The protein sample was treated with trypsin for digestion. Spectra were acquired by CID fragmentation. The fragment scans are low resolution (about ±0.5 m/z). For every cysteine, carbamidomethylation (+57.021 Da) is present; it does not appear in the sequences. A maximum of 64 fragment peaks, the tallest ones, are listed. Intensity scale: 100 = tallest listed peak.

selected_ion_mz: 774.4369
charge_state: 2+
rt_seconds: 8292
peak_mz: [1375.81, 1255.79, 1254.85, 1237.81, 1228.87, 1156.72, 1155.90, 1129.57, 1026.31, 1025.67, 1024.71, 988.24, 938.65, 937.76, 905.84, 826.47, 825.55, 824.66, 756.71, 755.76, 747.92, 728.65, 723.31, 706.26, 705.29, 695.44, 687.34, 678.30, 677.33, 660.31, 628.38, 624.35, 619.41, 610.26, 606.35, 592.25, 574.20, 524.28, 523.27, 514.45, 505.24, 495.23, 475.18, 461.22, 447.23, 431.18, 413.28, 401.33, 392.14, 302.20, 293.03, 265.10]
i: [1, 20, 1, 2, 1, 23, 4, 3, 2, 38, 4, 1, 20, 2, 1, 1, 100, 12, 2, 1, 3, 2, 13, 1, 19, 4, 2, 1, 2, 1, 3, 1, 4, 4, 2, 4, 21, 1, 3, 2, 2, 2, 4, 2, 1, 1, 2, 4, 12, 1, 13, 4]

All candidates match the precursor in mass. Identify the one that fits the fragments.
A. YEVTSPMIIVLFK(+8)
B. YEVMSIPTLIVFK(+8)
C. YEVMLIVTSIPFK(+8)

YEVMSIPTLIVFK(+8) (B). The b and y ion matches total 8 for A, 16 for B and 8 for C.

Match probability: 0.99
Fragment assignments: 825.55 y7, 1025.67 y9, 1156.72 y10, 1255.79 y11, 938.65 y8, 705.29 b6-H2O, 293.03 b2, 723.31 b6, 392.14 b3, 592.25 b5-H2O, 401.33 y3, 619.41 y11-H2O^2+, 265.10 a2, 610.26 b5, 695.44 a6, 523.27 b4, 1129.57 b10-H2O, 628.38 y11^2+, 1237.81 y11-H2O, 413.28 y7^2+, 505.24 b4-H2O, 826.47 y7 13C, 302.20 y2, 524.28 b4 13C, 706.26 b6-H2O 13C